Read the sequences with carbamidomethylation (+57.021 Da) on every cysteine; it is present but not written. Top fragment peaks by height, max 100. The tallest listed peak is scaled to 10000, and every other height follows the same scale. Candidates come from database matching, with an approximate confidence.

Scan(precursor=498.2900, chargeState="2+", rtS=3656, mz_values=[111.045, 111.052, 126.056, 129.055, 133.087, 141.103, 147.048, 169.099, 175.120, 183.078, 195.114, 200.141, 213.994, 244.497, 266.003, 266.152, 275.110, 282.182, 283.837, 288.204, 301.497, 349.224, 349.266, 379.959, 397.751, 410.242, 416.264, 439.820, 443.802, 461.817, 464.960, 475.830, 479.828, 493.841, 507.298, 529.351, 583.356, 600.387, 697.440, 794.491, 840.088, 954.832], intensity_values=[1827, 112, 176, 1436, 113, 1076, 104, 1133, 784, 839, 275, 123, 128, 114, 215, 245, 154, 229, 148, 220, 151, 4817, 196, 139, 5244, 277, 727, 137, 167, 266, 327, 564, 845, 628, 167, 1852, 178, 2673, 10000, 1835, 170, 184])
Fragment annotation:
175.120: y_1 +R
288.204: y_2 +I
416.264: y_3 +Q
529.351: y_4 +L
600.387: y_5 +A
697.440: y_6 +P
349.224: y_6(2+)
794.491: y_7 +P
397.751: y_7(2+)
583.356: y_5-NH3
141.103: internal-AP-CO
169.099: internal-AP
195.114: internal-PP
266.152: internal-APP
282.182: internal-PAL
410.242: internal-PALQ
507.298: internal-PPALQ
Best candidate: (carb)-SAPPALQIR
Confidence: 99%
Modified residues: carbamylation on the N-terminus; Precursor mass error: +9.5 ppm; Measured neutral mass: 994.565 Da

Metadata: The sample was sourced from Homo sapiens. Digestion enzyme: trypsin. For these spectra the fragmentation method was HCD.